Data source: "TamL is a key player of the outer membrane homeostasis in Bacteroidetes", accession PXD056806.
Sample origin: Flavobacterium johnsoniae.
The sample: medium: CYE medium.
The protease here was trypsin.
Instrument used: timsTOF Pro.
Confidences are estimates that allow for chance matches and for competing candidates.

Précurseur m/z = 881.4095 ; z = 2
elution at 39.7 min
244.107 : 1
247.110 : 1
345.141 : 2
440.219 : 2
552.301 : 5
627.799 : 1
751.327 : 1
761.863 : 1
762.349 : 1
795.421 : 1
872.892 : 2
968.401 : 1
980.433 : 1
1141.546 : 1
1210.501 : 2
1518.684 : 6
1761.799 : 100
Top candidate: GWYTNETDKDLYEK (fairly high, 90%)
Modified residues: none
Bond coverage: 4 of 13
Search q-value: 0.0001
Order taken from the database: G1-W2, Y3-T4, N5-D8, K9-D10, L11-K14
Peak labels: b2 (244.107) | y4 (552.301) | y10++ (627.799) | y12-NH3++ (751.327) | y6 (795.421) | prec-NH3++ (872.892) | b10 (1210.501) | y12 (1518.684) | prec (1761.799)